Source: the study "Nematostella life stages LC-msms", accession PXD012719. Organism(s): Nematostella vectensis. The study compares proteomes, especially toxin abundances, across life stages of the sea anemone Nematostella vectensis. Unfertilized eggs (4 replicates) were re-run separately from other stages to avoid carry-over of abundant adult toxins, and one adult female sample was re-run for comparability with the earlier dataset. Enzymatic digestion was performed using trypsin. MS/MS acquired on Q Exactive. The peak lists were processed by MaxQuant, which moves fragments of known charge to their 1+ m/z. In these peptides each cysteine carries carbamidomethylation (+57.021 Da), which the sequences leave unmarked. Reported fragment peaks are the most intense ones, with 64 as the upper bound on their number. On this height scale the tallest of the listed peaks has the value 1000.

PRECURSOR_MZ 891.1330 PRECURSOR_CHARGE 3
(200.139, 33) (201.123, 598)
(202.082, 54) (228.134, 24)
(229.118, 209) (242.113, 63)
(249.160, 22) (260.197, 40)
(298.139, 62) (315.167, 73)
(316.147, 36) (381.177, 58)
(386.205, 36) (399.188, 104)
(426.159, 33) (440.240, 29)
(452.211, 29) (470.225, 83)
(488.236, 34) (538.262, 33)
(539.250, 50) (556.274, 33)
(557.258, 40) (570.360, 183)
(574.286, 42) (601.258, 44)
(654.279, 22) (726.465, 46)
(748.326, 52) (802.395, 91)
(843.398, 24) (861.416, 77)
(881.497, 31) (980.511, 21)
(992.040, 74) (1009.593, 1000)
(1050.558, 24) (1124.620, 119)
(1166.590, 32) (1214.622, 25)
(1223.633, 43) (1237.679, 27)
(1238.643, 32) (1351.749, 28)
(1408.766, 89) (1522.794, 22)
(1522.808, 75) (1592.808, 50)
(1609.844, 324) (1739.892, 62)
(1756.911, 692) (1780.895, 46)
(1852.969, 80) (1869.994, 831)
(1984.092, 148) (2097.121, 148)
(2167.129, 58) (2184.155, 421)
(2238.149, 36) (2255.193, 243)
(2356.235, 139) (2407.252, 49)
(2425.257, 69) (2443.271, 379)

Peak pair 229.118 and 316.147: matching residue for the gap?
A difference of 87.029 is observed; it matches serine (S), residue mass 87.032.

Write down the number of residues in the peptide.
Length: 25 residues.

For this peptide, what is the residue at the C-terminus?
Lysine (K).

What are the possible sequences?
  DISTASNIIFSNGNLDPWRPGGVLK (confidence 99%)

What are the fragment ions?
1009.593 y9, 1869.994 y17, 1756.911 y16, 201.123 a2, 2184.155 y20, 2443.271 y23, 1609.844 y15, 2255.193 y21, 229.118 b2, 570.360 y6, 2097.121 y19, 2356.235 y22, 1124.620 y10, 399.188 b4-H2O, 802.395 b8, 1408.766 y13, 470.225 b5-H2O, 1852.969 y17-NH3, 1522.808 y14, 992.040 y18++, 315.167 int SNI, 2425.257 y23-H2O, 298.139 b3-H2O, 1739.892 y16-NH3, 2167.129 y20-NH3, 202.082 int SN, 1592.808 y15-NH3, 726.465 y7, 557.258 b6-H2O, 260.197 y2, 386.205 int ASNI, 316.147 b3, 2238.149 y21-NH3, 488.236 b5, 200.139 int NI-CO, 440.240 int PWR, 1351.749 y12, 228.134 int NI

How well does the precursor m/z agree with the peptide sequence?
By calculation the m/z is 891.1328, which means an error of +0.2 ppm.